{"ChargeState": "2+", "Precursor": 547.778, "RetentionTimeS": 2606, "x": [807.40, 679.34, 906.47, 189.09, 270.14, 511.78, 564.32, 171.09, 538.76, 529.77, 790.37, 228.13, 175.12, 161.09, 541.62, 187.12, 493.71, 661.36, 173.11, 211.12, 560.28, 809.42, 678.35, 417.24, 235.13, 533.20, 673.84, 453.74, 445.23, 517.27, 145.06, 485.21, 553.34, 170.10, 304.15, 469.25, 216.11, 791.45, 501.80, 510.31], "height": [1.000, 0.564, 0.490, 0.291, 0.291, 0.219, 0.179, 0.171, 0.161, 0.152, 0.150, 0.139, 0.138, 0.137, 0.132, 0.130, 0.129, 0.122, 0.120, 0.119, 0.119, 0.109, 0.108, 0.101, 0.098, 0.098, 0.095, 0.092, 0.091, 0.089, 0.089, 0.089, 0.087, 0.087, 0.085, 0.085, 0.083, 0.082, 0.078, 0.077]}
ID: STVQDFLER
Estimated confidence: 99%
Other candidates: none found
Molecular formula: C47H75N13O17 | Calculated mass: 1093.5404 Da | Backbone bonds with an ion: 6 of 8 | Protein's organism: Toxoplasma gondii | Observed mass: 1093.541 Da
Identified fragments: y1+ (175.12); y3+ (417.24); y4+ (564.32); y5+ (679.34); y6+ (807.40); y7+ (906.47); y7++ (453.74); b2+ (189.09); y6-NH3+ (790.37); y7-NH3++ (445.23); b3-H2O+ (270.14); a2+ (161.09); internal VQ (228.13)

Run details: The analysed material came from Toxoplasma gondii ME49. Recorded for this sample: extract: streptavidin enrichment of biotinylated proteins, in-gel tryptic digest. Proteins were cut into peptides with trypsin.